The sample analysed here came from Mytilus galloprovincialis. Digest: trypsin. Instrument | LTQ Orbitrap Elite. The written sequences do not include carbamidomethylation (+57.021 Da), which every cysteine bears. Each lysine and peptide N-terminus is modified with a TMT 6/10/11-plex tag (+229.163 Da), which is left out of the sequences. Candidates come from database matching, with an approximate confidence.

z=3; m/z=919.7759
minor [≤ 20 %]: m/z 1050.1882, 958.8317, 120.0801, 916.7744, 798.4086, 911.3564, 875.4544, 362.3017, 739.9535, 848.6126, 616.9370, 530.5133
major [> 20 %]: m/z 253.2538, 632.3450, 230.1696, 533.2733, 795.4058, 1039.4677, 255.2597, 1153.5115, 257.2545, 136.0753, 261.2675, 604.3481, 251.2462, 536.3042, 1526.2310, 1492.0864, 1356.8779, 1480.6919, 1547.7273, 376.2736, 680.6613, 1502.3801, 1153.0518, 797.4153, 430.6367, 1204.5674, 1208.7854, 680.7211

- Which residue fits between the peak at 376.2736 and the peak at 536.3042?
  The gap equals 160.0306 and corresponds to cysteine (C) with carbamidomethylation, which has a residue mass of 160.0306.

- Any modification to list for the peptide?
  No, there is none to report.

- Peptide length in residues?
  Its length is 19 residues.

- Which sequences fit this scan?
  SSEVYEDNVLSTMFENFCK
ID confidence: secure
Alternative assignments: nothing close

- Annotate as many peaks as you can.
  b4+ 632.3450; cleaved tag 230.1696; b3+ 533.2733; b5+ 795.4058; b7+ 1039.4677; b8+ 1153.5115; imm Y 136.0753; a4+ 604.3481; y2+ 536.3042; y1+ 376.2736; y4+ 797.4153; y7+ 1204.5674; imm F 120.0801

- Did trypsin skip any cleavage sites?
  None present.

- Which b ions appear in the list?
  b3, b4, b5, b7 and b8.

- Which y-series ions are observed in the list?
  y1, y2, y4 and y7.

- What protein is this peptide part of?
  acetyl-CoA carboxylase (MGAL_10B023808, A0A8B6GI21), residues 1266 to 1284.